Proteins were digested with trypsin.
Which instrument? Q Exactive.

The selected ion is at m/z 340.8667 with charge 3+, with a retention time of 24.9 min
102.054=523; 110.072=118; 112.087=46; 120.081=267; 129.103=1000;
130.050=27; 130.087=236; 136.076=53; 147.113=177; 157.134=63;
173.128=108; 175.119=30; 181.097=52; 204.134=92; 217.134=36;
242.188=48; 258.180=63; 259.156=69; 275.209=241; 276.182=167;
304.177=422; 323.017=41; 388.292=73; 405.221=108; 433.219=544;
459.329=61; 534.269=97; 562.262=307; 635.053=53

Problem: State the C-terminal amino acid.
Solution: Lysine, i.e. K.

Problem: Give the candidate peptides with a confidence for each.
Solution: RFEEALKK, very high

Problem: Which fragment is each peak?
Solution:
imm(E) 102.054
imm(R-NH3) 112.087
imm(F) 120.081
y1-H2O 129.103
y1-NH3 130.087
y1 147.113
int LK 242.188
y2-NH3 258.180
y2 275.209
a2 276.182
b2 304.177
y3 388.292
a3 405.221
b3 433.219
y4 459.329
a4 534.269
b4 562.262

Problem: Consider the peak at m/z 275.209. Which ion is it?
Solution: Peak m/z 275.209 -> y2: the last 2 residues (KK), charge 1+.

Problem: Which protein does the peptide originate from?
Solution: Oligoendopeptidase F (TPE_0617, S5ZYI4, Treponema pedis), residues 31 to 38.

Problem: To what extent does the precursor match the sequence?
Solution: +1.8 ppm, based on a calculated m/z of 340.8661.

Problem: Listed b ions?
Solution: b2, b3 and b4.